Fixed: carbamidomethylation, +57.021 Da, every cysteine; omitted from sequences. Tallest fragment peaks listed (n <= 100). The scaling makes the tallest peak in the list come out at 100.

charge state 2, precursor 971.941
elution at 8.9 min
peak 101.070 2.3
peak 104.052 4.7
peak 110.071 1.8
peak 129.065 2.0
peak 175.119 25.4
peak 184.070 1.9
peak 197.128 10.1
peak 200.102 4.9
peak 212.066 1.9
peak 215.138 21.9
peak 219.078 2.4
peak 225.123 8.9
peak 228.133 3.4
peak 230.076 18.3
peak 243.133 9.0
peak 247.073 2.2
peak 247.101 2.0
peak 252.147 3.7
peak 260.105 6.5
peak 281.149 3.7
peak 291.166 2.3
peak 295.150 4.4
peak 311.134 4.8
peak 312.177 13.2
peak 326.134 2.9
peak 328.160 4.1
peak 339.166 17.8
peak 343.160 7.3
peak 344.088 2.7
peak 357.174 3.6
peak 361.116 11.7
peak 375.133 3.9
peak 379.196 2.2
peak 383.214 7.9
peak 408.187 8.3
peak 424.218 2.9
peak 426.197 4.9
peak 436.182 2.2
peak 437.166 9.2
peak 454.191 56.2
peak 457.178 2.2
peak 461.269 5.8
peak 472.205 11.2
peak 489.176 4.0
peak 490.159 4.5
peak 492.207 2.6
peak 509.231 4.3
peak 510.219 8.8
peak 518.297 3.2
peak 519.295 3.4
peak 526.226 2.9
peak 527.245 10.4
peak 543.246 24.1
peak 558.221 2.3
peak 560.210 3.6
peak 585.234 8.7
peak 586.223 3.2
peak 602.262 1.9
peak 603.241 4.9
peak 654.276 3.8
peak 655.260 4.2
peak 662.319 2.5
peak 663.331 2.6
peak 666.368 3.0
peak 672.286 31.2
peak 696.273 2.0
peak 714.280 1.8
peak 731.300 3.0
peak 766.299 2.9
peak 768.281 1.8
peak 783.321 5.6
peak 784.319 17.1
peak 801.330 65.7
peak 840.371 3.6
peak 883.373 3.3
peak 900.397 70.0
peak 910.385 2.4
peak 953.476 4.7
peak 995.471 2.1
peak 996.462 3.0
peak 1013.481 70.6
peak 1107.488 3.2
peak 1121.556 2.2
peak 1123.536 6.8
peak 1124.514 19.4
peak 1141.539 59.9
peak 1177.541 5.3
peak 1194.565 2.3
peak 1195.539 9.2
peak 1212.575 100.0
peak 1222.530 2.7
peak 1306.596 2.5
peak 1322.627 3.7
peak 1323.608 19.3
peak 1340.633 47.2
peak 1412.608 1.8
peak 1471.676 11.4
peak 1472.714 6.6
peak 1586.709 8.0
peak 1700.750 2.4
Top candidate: ELNDMQAQLVEECAHR
Confidence: 0.99
PTMs: only the fixed ones
Chemical formula: C78H127N25O29S2
Monoisotopic mass: 1941.8673 Da
Residues the ladder does not order: E1-L2
What each peak is: 175.119 = y1 | 312.177 = y2 | 383.214 = y3 | 543.246 = y4 | 672.286 = y5 | 801.330 = y6 | 900.397 = y7 | 1013.481 = y8 | 1141.539 = y9 | 1212.575 = y10 | 1340.633 = y11 | 1471.676 = y12 | 1586.709 = y13 | 1700.750 = y14 | 243.133 = b2 | 357.174 = b3 | 472.205 = b4 | 603.241 = b5 | 731.300 = b6 | 295.150 = y2-NH3 | 654.276 = y5-H2O | 655.260 = y5-NH3 | 783.321 = y6-H2O | 883.373 = y7-NH3 | 995.471 = y8-H2O | 996.462 = y8-NH3 | 1123.536 = y9-H2O | 1124.514 = y9-NH3 | 1194.565 = y10-H2O | 1195.539 = y10-NH3 | 1322.627 = y11-H2O | 1323.608 = y11-NH3 | 225.123 = b2-H2O | 339.166 = b3-H2O | 454.191 = b4-H2O | 585.234 = b5-H2O | 714.280 = b6-NH3 | 215.138 = a2 | 200.102 = int. QA | 219.078 = int. DM-CO | 228.133 = int. LN | 230.076 = int. ND | 247.073 = int. DM | 260.105 = int. MQ | 328.160 = int. QAQ | 343.160 = int. LND | 361.116 = int. NDM | 375.133 = int. DMQ | 489.176 = int. NDMQ | 490.159 = int. EECA | 101.070 = Imm-Q | 104.052 = Imm-M | 110.071 = Imm-H

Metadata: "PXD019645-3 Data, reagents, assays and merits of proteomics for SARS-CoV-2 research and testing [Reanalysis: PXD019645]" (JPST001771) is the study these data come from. Conditions of this sample: material: cells. Proteins were digested with trypsin. Acquisition instrument: Orbitrap Fusion Lumos.